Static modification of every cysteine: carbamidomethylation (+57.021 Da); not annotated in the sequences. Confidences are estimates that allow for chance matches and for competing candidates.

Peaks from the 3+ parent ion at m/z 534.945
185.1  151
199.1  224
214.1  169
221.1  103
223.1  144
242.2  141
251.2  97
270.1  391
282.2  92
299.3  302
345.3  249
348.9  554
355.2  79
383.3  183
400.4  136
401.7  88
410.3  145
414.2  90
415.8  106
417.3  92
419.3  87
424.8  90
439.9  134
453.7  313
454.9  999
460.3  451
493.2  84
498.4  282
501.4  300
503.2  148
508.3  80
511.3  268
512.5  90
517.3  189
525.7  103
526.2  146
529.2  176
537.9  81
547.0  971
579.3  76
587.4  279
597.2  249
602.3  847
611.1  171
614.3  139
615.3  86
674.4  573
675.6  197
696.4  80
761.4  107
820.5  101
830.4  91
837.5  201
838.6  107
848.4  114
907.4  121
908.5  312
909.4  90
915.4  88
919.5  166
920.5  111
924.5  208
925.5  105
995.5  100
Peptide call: TPALQPSPDVHN[Deamidated]GLR
Confidence: 0.98
Theoretical neutral mass: 1601.8162 Da | Bonds covered: 11 of 14 | Organism: Mus musculus | Measured neutral mass: 1601.813 Da | Order taken from the database: P8-D9, G13-R15
Fragment assignments:
y8 2+	454.9
y10 2+	547.0
y4	460.3
b3	270.1
y8	908.5
y5 2+	299.3
y14 3+	501.4
y9 2+	498.4
b5	511.3
y5	597.2
y3	345.3
b2	199.1
b4	383.3
precursor-H2O 3+	529.2
y11 2+	611.1
a3	242.2
b9	907.4
y9	995.5
y8 isotope	909.4
y6	696.4
a4	355.2
y5-H2O	579.3

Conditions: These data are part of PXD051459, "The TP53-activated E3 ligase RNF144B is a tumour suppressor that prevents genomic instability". Sampled organism(s): Mus musculus. Sample details: material: oncogene-expressing (E1A, HRas G12V) mouse embryonic fibroblasts; genotype: Rnf144b knockdown (shRNA); medium: DMEM with 10% FBS. Digested with trypsin. Instrument and fragmentation method: Orbitrap Eclipse, HCD. Fragment tolerance: 0.5 m/z.